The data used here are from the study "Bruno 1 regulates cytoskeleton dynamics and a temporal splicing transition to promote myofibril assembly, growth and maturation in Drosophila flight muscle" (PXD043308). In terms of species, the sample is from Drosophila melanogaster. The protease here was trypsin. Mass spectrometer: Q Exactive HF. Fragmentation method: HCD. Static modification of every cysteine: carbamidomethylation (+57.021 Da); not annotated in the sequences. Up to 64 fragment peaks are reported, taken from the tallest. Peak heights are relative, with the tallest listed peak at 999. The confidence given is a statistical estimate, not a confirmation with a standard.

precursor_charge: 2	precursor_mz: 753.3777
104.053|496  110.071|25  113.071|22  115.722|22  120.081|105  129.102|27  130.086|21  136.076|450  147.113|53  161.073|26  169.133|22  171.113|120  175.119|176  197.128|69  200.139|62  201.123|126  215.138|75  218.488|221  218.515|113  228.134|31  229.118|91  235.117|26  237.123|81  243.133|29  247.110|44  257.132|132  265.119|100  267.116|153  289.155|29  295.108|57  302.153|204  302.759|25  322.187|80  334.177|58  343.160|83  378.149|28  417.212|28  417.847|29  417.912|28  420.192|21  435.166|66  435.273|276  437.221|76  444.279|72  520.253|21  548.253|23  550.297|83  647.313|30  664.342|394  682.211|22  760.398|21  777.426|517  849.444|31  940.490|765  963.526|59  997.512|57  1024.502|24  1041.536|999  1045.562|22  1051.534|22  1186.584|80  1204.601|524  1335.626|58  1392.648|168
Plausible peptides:
1) LGMYTYLNDLFR: confident, 99%
Elemental formula: C70H104N16O19S
Calculated monoisotopic mass: 1504.7384 Da
Share of listed intensity explained: 78%
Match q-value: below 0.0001
Observed mass: 1504.741 Da
Order not shown by the fragments: none
Assignments: 175.12 (y1) | 322.19 (y2) | 435.27 (y3) | 550.30 (y4) | 664.34 (y5) | 777.43 (y6) | 940.49 (y7) | 1041.54 (y8) | 1204.60 (y9) | 1335.63 (y10) | 1392.65 (y11) | 171.11 (b2) | 302.15 (b3) | 647.31 (y5-NH3) | 760.40 (y6-NH3) | 1024.50 (y8-NH3) | 1186.58 (y9-H2O) | 548.25 (b5-H2O) | 200.14 (int. LN-CO) | 201.12 (int. DL-CO) | 228.13 (int. LN) | 229.12 (int. DL) | 237.12 (int. YT-CO) | 247.11 (int. YT-H2O) | 265.12 (int. YT) | 343.16 (int. LND) | 104.05 (Imm-M) | 120.08 (Imm-F) | 136.08 (Imm-Y)